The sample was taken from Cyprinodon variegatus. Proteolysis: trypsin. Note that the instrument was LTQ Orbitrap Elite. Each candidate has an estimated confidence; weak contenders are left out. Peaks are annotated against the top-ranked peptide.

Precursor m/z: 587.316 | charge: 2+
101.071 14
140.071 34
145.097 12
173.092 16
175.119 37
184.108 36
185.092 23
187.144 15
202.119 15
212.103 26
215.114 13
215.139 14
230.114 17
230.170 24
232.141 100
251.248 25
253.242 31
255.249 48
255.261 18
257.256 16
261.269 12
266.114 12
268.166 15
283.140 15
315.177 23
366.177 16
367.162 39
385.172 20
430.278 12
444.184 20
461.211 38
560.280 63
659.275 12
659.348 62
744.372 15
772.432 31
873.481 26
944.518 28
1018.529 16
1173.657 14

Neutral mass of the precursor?
1172.617 Da = 2 × (m/z − 1.00728).

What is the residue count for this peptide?
It has 12 residues.

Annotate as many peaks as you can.
- 175.119: y1+
- 232.141: y2+
- 461.211: y5+
- 560.280: y6+
- 659.348: y7+
- 772.432: y8+
- 873.481: y9+
- 944.518: y10+
- 230.114: b2+
- 215.114: y2-NH3+
- 444.184: y5-NH3+
- 212.103: b2-H2O+
- 283.140: b3-H2O+
- 385.172: b4-NH3+
- 101.071: a1+
- 202.119: a2+
- 145.097: internal-TA-CO
- 173.092: internal-TA
- 187.144: internal-TL-CO
- 215.139: internal-TL

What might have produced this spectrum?
#1 QTATLVVGGDGR, 99%

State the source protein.
Phosphoglucomutase 1 (A0A3Q2CA10), residues 53 to 64.

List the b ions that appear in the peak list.
b2.